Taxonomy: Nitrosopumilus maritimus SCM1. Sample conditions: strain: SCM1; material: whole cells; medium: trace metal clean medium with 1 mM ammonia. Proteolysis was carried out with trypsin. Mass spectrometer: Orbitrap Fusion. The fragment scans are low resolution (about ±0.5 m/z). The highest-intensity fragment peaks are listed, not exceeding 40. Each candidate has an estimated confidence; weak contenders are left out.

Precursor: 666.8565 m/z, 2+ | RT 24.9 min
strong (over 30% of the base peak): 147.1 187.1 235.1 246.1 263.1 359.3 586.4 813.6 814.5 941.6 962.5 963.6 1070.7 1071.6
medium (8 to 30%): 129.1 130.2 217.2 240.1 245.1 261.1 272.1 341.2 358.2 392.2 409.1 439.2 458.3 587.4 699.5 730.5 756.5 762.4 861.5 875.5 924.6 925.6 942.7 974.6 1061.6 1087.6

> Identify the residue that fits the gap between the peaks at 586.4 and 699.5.
It works out to 113.1, which fits leucine or isoleucine (L/I) (residue mass 113.1).

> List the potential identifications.
MMEQGGIGAVIVK
Confidence: near certain, 99%
Also possible: none in contention

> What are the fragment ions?
y1 = 147.1 | y2 = 246.1 | y3 = 359.3 | y4 = 458.3 | y6 = 586.4 | y7 = 699.5 | y8 = 756.5 | y9 = 813.6 | y10 = 941.6 | y11 = 1070.7 | b2 = 263.1 | b3 = 392.2 | b9 = 875.5 | b10 = 974.6 | b11 = 1087.6 | y1-18 = 129.1 | y3-18 = 341.2 | y10-17 = 924.6 | b2-18 = 245.1 | a2 = 235.1 | y6 iso1 = 587.4 | y9 iso1 = 814.5 | y10-17 iso1 = 925.6 | y10 iso1 = 942.7 | y11 iso1 = 1071.6

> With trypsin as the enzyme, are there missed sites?
No missed cleavages.

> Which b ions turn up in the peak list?
b2, b3, b9, b10 and b11.

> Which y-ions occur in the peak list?
y1, y2, y3, y4, y6, y7, y8, y9, y10 and y11.

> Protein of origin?
Signal-transduction protein with CBS domains (Nmar_0568, A9A251), residues 37 to 49.